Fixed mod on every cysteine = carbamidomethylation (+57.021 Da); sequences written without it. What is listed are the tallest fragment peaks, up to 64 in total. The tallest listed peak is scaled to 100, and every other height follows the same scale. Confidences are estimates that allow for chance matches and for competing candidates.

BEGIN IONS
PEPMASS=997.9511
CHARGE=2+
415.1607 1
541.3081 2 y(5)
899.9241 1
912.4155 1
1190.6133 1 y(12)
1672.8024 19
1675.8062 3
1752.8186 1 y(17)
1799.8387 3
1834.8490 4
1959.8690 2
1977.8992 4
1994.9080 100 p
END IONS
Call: GAGGQSMSEAPTGDHAPAPTR - 0.60

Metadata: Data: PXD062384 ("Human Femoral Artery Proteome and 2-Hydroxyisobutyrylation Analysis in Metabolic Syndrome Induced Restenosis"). The biological source of the sample is Homo sapiens. Peptides were generated by digestion with trypsin. The instrument in this experiment was timsTOF Pro. Fragment m/z values are singly charged equivalents where a charge could be assigned, and as recorded otherwise.